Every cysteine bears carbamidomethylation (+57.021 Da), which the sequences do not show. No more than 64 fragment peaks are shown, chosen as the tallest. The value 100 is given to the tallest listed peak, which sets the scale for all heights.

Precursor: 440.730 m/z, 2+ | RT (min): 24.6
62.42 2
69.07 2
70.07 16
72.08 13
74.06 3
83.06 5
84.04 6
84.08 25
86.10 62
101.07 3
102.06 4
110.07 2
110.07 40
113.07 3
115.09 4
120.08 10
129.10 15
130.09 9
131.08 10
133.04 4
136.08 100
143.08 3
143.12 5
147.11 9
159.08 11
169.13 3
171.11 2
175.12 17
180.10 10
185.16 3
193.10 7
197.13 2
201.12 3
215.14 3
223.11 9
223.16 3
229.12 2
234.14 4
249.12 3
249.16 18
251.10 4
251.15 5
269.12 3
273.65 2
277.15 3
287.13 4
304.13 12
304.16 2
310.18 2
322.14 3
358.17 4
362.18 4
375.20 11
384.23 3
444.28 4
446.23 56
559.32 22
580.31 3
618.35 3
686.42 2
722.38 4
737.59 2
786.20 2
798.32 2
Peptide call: ASYIAAER, 99%
Mods: none; Chemical formula: C38H61N11O13; Monoisotopic mass: 879.4450 Da; Intensity explained: 60%; Bonds covered: 6 of 7; Observed mass: 879.445 Da; Order taken from the database: A1-S2
Fragment matches: 175.12: y1 +R; 304.16: y2 +E; 375.20: y3 +A; 446.23: y4 +A; 559.32: y5 +I; 722.38: y6 +Y; 159.08: b2 +AS; 322.14: b3 +Y; 287.13: y2-17; 358.17: y3-17; 304.13: b3-18; 131.08: a2; 115.09: internal AA-28; 143.08: internal AA; 223.11: internal SY-28; 249.16: internal YI-28; 251.10: internal SY; 277.15: internal YI; 84.04: imm(E-18); 86.10: imm(L/I); 102.06: imm(E); 136.08: imm(Y)

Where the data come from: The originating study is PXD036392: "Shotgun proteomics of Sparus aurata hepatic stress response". The analysed material came from Sparus aurata. Label-free shotgun proteomics of gilthead seabream liver to characterise the hepatic stress response. Three separate trials (overcrowding, repeated net handling with air exposure, and hypoxia) each compared a control group with a challenged group in triplicate tanks, with two fish sampled per tank. Proteins were digested with trypsin. Run on Q Exactive.